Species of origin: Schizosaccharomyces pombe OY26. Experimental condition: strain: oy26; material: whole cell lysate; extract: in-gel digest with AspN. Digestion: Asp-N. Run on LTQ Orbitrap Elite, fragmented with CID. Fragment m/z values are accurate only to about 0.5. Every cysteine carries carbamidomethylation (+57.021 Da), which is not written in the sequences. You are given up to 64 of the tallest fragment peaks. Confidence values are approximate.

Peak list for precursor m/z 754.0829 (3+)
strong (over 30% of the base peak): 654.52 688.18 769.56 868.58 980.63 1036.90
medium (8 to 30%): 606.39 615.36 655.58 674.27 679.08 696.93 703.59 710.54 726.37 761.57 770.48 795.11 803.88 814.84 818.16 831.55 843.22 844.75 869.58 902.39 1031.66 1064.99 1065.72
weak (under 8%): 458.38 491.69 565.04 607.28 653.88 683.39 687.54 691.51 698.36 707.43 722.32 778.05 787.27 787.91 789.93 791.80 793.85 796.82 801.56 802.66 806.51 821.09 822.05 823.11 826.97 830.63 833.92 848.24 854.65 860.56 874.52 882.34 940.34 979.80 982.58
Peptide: DVTRPIEAVFTYVDPVRLGL
Estimated confidence: near certain
Monoisotopic mass: 2259.2263 Da
Precursor error: +0.2 ppm
Protein match: Cardiolipin synthase (CMP-forming) / mitochondrial hydrolase fusion protein (crd1, O13899)
Location: 175-194
Protein's organism: Schizosaccharomyces pombe
Observed mass: 2259.227 Da
Stretches of unproven order: D1-F10, P15-V16, R17-L18, G19-L20
Ion assignments:
458.38 → y4
565.04 → b10++
606.39 → b11-H2O++
615.36 → b11++
654.52 → y6
655.58 → y6 13C
688.18 → b12-H2O++
696.93 → b12++
769.56 → y7
770.48 → y7 13C
795.11 → b14-H2O++
803.88 → b14++
868.58 → y8
869.58 → y8 13C
902.39 → b16++
1031.66 → y9
1036.90 → b18++
1064.99 → b19++ or y19-NH3++